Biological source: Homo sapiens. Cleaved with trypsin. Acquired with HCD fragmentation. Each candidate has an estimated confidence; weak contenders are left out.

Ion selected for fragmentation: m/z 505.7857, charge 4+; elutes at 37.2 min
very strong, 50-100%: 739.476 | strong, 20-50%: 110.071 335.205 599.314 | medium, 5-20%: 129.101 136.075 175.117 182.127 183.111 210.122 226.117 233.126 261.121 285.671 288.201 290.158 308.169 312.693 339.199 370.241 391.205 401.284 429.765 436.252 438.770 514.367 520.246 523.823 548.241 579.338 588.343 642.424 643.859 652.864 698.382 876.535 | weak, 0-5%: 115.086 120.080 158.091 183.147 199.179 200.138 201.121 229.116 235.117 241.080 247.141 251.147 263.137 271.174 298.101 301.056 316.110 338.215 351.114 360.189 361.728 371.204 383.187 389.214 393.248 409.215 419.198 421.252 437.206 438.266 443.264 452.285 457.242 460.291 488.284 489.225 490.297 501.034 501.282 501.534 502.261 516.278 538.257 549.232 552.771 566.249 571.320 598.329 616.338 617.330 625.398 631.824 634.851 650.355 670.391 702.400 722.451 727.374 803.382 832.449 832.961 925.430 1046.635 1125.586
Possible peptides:
1. QVKPYVEEGLHPQIIIR via the M+1 peak [0.90]
Modified residues: none; Chemical formula: C93H151N25O25; Theoretical neutral mass: 2018.1313 Da; Matched intensity: 70%; Bond coverage: 12 of 16; Species: Homo sapiens; Precursor neutral mass: 2019.114 Da (M+1 peak)
Ions assigned:
110.071 imm. H
136.075 imm. Y
158.091 y1-NH3
175.117 y1
200.138 a2
201.121 int VE-CO
210.122 b2-H2O
226.117 int PQ
229.116 int VE
233.126 int PY-CO
235.117 int HP
251.147 int LH
261.121 int PY
263.137 int YV
271.174 y2-NH3
288.201 y2
298.101 int EEG-H2O
308.169 int GLH
316.110 int EEG
338.215 b3-H2O
339.199 b3-NH3
360.189 int PYV
361.728 y6-NH3^2+
370.241 y6^2+
389.214 int KPY
401.284 y3
436.252 b4-NH3
438.770 y7^2+
452.285 int PQII
488.284 int VKPY
501.034 p-H2O^4+
501.282 p-NH3^4+
501.534 p-NH3^4+ 13C
514.367 y4
523.823 y9^2+
579.338 y10-H2O^2+
588.343 y10^2+
598.329 b5-H2O
599.314 b5-NH3
616.338 b5
625.398 y5-NH3
631.824 b11-H2O^2+
642.424 y5
643.859 y11-H2O^2+
652.864 y11^2+
698.382 b6-NH3
702.400 y12^2+
722.451 y6-NH3
739.476 y6
832.449 y14^2+
876.535 y7
1046.635 y9
1125.586 b10-H2O